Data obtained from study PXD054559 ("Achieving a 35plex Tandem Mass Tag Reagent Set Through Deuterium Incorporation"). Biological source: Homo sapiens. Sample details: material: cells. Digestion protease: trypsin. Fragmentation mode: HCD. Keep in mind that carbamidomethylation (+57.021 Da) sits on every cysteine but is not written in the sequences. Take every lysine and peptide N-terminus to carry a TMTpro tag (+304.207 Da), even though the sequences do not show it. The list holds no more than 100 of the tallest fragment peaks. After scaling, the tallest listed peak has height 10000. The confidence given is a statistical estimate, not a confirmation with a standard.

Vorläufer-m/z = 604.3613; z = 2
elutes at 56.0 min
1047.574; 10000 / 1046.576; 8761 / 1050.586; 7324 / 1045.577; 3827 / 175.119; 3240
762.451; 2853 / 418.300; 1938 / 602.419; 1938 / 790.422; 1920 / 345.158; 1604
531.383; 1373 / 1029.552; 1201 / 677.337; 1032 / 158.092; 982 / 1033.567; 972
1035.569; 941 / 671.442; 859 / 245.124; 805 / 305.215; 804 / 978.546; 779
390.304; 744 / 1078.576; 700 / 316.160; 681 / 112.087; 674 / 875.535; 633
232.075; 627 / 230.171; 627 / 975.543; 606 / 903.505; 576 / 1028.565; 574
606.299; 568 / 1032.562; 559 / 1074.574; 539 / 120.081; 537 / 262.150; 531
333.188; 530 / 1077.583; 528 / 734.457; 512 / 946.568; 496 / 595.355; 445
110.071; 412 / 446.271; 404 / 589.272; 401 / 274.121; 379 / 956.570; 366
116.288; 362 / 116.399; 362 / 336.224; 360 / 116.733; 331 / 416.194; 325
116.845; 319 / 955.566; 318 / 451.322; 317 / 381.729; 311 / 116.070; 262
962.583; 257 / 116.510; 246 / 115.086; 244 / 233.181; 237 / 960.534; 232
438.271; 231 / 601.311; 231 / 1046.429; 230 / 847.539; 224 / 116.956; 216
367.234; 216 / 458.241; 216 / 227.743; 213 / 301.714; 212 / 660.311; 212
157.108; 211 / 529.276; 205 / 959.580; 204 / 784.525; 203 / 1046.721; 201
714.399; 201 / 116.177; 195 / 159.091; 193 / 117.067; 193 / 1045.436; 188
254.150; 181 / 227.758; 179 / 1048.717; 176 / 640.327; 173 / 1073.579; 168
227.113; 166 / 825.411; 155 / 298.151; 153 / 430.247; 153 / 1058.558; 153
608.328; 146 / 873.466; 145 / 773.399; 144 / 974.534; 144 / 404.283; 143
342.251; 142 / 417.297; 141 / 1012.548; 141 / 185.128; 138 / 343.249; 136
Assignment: LLACIASR
Confidence in the match: firm
Mods: only the fixed ones | Chemical formula: C46[13C]7H95N13[15N]2O14S | Calculated monoisotopic mass: 1206.7079 Da | Explained intensity: 34% | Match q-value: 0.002 | Stretches of unproven order: none
Assignments: 112.087 is imm R-17; 157.108 is y1-18; 158.092 is y1-17; 175.119 is y1; 245.124 is y2-17; 262.150 is y2; 305.215 is cleaved tag; 316.160 is y3-17; 333.188 is y3; 345.158 is internal LAC; 390.304 is a1; 416.194 is internal ACIA; 418.300 is b1; 446.271 is y4; 458.241 is internal LACI; 531.383 is b2; 589.272 is y5-17; 595.355 is p-18(2+); 602.419 is b3; 606.299 is y5; 660.311 is y6-17; 677.337 is y6; 734.457 is a4; 762.451 is b4; 773.399 is y7-17; 790.422 is y7; 847.539 is a5; 875.535 is b5; 946.568 is b6